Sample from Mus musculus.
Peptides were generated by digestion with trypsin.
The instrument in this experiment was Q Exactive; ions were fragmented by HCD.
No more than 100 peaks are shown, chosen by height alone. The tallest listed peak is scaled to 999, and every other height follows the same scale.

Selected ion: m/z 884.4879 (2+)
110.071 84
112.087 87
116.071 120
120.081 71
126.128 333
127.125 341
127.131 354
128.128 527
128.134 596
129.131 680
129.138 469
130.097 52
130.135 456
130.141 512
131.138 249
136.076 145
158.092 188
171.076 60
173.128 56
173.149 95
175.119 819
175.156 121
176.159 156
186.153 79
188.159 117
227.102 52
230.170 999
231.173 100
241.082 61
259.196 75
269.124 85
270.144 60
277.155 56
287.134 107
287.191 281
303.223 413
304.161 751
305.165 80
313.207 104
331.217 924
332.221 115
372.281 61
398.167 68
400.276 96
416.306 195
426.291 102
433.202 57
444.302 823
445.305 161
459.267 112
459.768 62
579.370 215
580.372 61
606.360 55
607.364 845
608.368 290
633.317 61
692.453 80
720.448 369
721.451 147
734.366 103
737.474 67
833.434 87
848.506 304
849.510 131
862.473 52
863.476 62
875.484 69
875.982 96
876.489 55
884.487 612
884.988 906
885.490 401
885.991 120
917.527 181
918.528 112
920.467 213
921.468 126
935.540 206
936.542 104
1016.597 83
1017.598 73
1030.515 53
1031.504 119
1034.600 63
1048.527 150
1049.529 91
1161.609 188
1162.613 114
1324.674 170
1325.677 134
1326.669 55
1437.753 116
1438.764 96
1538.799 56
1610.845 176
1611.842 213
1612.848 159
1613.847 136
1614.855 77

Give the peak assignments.
230.170 = intact tag, 331.217 = b1, 884.988 = p++ isotope, 607.364 = b3, 444.302 = b2, 175.119 = y1, 304.161 = y2, 129.131 = tag reporter, 884.487 = p++, 128.134 = tag reporter, 128.128 = tag reporter, 130.141 = tag reporter, 129.138 = tag reporter, 130.135 = tag reporter, 303.223 = a1, 885.490 = p++ 2nd isotope, 720.448 = b4, 127.131 = tag reporter, 127.125 = tag reporter, 126.128 = tag reporter, 848.506 = b5, 608.368 = b3 isotope, 131.138 = tag reporter, 579.370 = a3, 920.467 = y8, 935.540 = b6, 416.306 = a2, 158.092 = y1-NH3, 1161.609 = y10, 917.527 = b6-H2O, 1324.674 = y11, 445.305 = b2 isotope, 1048.527 = y9, 721.451 = b4 isotope, 136.076 = Imm-Y, 1325.677 = y11 isotope, 849.510 = b5 isotope, 921.468 = y8 isotope, 885.991 = p++ 3rd isotope, 1031.504 = y9-NH3, 1437.753 = y12, 332.221 = b1 isotope, 1162.613 = y10 isotope, 918.528 = b6-H2O isotope, 287.134 = y2-NH3, 936.542 = b6 isotope, 734.366 = y6, 426.291 = b2-H2O, 231.173 = intact tag isotope, 875.982 = p-NH3++, 1438.764 = y12 isotope, 1049.529 = y9 isotope, 112.087 = Imm-R-NH3, 833.434 = y7, 1016.597 = b7-H2O, 692.453 = a4, 305.165 = y2 isotope, 1017.598 = b7-H2O isotope, 875.484 = p-H2O++, 1034.600 = b7, 580.372 = a3 isotope, 633.317 = y5, 433.202 = y3, 277.155 = LY internal, 876.489 = p-NH3++ isotope, 1326.669 = y11 2nd isotope, 1030.515 = y9-H2O

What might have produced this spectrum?
[+229.1629]-TLYLQSVTSIEER - 0.99

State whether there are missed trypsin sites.
No missed cleavages.

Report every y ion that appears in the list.
y1, y2, y3, y5, y6, y7, y8, y9, y10, y11 and y12.